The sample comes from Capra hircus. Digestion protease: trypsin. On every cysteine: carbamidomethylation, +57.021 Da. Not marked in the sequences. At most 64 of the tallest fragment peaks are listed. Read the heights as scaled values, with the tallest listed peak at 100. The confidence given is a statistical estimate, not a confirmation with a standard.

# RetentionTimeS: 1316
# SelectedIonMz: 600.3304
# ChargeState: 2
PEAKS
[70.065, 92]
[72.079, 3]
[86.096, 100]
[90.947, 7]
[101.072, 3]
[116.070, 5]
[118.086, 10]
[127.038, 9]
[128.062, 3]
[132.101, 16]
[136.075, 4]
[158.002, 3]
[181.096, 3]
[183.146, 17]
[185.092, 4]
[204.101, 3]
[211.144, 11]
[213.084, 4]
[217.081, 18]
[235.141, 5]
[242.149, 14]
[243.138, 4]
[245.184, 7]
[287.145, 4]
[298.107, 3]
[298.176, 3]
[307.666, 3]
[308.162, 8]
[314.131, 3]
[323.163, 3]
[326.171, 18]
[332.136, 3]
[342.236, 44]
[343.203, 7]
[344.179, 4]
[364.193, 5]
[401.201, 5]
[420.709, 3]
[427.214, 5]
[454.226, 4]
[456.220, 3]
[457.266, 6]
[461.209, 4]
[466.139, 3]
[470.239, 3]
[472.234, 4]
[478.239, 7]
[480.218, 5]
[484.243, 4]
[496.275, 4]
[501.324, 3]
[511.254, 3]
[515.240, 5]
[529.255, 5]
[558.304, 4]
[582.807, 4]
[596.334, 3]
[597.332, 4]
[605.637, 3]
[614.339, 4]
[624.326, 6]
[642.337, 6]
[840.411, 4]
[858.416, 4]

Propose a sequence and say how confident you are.
ETIQGITDPLL
P(correct): 0.99

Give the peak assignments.
86.096 [immonium L/I], 70.065 [immonium P], 342.236 [y3], 217.081 [internal TD], 326.171 [b3-18], 183.146 [internal PL-28], 132.101 [y1], 242.149 [internal IQ], 211.144 [internal PL], 245.184 [y2], 624.326 [b6-18], 457.266 [y4], 642.337 [b6], 427.214 [internal ITDP], 529.255 [b5], 344.179 [b3], 454.226 [b4-18], 213.084 [b2-18], 840.411 [b8-18], 558.304 [y5], 472.234 [b4], 858.416 [b8], 511.254 [b5-18], 314.131 [internal TDP]